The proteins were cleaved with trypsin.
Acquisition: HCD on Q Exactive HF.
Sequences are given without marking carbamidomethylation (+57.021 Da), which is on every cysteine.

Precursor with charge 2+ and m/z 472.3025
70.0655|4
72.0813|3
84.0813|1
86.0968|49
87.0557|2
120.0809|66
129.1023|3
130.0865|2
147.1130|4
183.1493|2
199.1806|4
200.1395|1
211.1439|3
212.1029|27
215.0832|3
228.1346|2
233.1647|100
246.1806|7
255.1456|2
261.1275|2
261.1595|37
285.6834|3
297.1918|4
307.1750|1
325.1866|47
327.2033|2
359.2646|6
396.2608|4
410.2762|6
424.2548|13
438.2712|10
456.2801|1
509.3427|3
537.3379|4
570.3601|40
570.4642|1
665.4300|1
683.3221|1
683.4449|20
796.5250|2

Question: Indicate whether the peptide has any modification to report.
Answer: Modifications to report: none.

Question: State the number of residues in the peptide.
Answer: Its length is 8 residues.

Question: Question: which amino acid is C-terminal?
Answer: Lysine, written K.

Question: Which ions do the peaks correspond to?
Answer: 147.1130 y1, 246.1806 y2, 359.2646 y3, 570.3601 y5, 285.6834 y5^2+, 683.4449 y6, 796.5250 y7, 261.1595 b2, 129.1023 y1-H2O, 130.0865 y1-NH3, 456.2801 y4-NH3, 233.1647 a2, 183.1493 internal IP-CO, 200.1395 internal NI-CO, 211.1439 internal IP, 212.1029 internal PN, 228.1346 internal NI, 325.1866 internal IPN, 327.2033 internal NIV, 424.2548 internal PNIV, 438.2712 internal IIPN, 70.0655 Imm-P, 72.0813 Imm-V, 84.0813 Imm-K-NH3, 86.0968 Imm-L/I, 87.0557 Imm-N, 120.0809 Imm-F

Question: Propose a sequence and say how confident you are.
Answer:
1. FIIPNIVK, 99%

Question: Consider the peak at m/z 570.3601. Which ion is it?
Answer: The m/z 570.3601 peak is y5, meaning the last 5 residues (PNIVK), charge 1+.

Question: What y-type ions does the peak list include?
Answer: y1, y2, y3, y5, y6 and y7.

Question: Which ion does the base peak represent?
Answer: m/z 233.1647 is assigned as a2, that is, the first 2 residues (FI), charge 1+, minus CO.

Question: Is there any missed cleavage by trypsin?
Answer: It has none.